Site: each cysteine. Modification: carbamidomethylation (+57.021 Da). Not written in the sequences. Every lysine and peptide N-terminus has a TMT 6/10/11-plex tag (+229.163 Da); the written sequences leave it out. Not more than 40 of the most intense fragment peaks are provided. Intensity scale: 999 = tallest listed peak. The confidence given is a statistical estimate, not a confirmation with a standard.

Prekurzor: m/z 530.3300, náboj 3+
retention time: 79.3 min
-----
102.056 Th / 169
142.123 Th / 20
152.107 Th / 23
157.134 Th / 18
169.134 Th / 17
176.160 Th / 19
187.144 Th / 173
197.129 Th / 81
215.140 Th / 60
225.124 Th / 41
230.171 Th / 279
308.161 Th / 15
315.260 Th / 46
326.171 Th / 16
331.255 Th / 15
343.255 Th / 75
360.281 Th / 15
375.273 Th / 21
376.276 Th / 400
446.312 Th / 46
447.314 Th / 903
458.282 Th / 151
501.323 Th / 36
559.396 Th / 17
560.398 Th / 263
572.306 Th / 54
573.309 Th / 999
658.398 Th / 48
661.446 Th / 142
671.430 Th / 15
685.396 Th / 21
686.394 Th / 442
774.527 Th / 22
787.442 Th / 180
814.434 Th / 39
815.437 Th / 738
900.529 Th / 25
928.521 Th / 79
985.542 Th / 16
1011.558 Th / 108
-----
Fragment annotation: y1+ +K (376.276), y2+ +A (447.314), y3+ +L (560.398), y4+ +T (661.446), y5+ +L (774.527), b1+ +I (343.255), b2+ +D (458.282), b3+ +D (573.309), b4+ +L (686.394), b5+ +E (815.437), b6+ +L (928.521), b7-H2O+ (1011.558), a1+ (315.260), a4+ (658.398), a5+ (787.442), a6+ (900.529), internal LT-CO (187.144), internal LT-H2O (197.129), internal LT (215.140), Imm-E (102.056), tag ion (230.171)
What it could be:
  IDDLELTLAK, high
Calculated mass: 1587.9489 Da
Error: +12.1 ppm
Neutral mass: 1587.968 Da
Cleavage: one end was not made by the enzyme
Order not shown by the fragments: none

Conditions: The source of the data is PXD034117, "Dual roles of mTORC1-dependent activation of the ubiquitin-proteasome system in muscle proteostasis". The sample analysed here came from Mus musculus. Recorded for this sample: material: skeletal muscle. Protease: trypsin. MS/MS acquired on Q Exactive HF.